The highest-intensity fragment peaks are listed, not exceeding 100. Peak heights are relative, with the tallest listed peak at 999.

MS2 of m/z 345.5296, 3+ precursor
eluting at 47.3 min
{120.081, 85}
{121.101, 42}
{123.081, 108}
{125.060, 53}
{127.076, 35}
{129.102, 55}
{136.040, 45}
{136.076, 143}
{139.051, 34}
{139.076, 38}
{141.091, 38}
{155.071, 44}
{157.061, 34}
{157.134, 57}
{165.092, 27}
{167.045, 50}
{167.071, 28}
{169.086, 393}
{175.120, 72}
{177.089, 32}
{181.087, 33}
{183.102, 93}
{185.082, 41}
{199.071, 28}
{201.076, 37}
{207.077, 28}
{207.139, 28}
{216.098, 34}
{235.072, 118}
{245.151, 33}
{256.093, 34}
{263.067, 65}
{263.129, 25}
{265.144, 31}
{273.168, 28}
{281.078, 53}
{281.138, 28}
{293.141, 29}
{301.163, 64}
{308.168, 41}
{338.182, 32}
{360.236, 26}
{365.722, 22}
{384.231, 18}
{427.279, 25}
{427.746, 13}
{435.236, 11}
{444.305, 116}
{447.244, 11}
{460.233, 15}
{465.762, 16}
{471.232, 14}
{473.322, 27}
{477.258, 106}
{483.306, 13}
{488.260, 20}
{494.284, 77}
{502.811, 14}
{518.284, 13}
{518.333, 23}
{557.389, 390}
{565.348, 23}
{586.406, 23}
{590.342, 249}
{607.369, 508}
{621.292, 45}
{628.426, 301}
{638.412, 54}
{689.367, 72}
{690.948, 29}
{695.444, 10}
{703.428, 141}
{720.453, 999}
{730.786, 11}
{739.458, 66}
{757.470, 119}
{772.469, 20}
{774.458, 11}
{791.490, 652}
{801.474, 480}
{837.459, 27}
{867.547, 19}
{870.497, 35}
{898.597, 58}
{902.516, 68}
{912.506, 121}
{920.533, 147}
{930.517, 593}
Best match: NEALIRRY (0.99)
PTMs: none
Mass error: +0.1 ppm
Explained intensity: 39%
Cleavages seen: 6 of 7
From protein: Coiled-coil domain-containing protein 9 (CCDC9, Q9Y3X0)
Protein's organism: Homo sapiens
Measured neutral mass: 1033.567 Da
Order taken from the database: R7-Y8
Matched peaks: 338.182 y2, 494.284 y3, 607.369 y4, 720.453 y5, 791.490 y6, 920.533 y7, 477.258 y3-NH3, 590.342 y4-NH3, 703.428 y5-NH3, 774.458 y6-NH3, 902.516 y7-H2O, 216.098 a2, 136.076 imm. Y

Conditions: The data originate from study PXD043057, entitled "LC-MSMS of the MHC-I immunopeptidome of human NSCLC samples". The origin of the sample is Homo sapiens. Sample details: material: lung tumor tissue; clinical group: non-small cell lung carcinoma; extract: MHC class I immunoprecipitation (W6/32), eluted peptides. These peptides were analyzed without prior protease digestion. Acquisition was done on orbitrap.